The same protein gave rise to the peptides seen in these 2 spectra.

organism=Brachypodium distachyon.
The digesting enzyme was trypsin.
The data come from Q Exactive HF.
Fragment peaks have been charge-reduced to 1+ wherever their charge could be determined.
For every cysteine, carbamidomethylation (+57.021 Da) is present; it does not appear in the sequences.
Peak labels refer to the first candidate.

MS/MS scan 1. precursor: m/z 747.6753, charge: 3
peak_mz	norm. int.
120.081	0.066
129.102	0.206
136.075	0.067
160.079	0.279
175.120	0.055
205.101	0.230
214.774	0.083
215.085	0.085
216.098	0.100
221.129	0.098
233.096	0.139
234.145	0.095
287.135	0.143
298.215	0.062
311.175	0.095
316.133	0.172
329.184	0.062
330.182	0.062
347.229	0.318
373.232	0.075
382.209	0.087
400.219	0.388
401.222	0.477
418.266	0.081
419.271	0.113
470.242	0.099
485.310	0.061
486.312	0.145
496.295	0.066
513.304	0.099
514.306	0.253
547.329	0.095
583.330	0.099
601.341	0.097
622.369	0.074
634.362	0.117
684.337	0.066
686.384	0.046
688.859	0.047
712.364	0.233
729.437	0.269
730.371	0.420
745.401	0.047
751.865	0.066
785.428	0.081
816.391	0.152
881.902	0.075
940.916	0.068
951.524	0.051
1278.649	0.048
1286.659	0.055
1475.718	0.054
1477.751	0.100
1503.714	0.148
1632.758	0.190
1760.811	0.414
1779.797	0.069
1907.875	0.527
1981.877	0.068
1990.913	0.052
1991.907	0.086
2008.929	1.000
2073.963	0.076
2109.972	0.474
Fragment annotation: y5 = 622.369, y6 = 785.428, y10 = 1286.659, y12++ = 751.865, y13++ = 816.391, y14 = 1760.811, y15 = 1907.875, y16 = 2008.929, y17 = 2109.972, b2 = 233.096, y1-H2O = 129.102, y16-H2O = 1990.913, y16-NH3 = 1991.907, b2-H2O = 215.085, b3-H2O = 316.133, a2 = 205.101, imm(F) = 120.081, imm(Y) = 136.075
Best candidate: MTTFEESERESEYGYVRK 99%

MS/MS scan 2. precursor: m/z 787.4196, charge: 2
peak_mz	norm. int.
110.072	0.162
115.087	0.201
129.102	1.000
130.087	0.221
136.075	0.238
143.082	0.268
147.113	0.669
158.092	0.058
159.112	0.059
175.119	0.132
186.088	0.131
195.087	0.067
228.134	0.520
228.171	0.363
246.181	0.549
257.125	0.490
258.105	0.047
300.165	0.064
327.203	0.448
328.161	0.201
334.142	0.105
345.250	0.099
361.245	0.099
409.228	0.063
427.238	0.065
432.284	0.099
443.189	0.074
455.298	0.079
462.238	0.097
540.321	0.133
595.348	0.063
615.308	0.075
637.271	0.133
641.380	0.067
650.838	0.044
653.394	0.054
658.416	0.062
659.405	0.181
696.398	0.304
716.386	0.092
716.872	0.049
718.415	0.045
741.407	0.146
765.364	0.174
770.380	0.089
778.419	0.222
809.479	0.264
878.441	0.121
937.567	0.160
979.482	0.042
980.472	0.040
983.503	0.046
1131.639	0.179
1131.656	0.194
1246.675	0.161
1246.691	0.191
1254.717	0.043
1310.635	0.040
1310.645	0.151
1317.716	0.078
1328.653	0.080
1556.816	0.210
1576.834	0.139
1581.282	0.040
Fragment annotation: y1 = 147.113, y2 = 246.181, y3 = 345.250, y4 = 432.284, y5 = 595.348, y6 = 696.398, y7 = 809.479, y8 = 937.567, y10 = 1131.656, y11 = 1246.675, y12 = 1317.716, y13++ = 716.386, b2 = 143.082, b3 = 257.125, b4 = 328.161, b5 = 443.189, b7 = 637.271, b8 = 765.364, b9 = 878.441, b10 = 979.482, b12++ = 615.308, b13 = 1328.653, y1-H2O = 129.102, y1-NH3 = 130.087, y2-H2O = 228.171, y12-NH3++ = 650.838, b13-H2O = 1310.645, a2 = 115.087, a4 = 300.165, p-H2O++ = 778.419, internal AN-CO = 158.092, internal AN = 186.088, internal GH = 195.087, imm(H) = 110.072, imm(Y) = 136.075
Best candidate: AANADGHKITYSVVK 99%

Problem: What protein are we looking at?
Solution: V-type proton ATPase catalytic subunit A (LOC100842214, I1GVU2).

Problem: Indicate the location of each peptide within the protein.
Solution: MTTFEESERESEYGYVRK (7-24), AANADGHKITYSVVK (559-573).

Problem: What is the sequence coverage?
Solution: That is 33 of 621 residues, so 5%.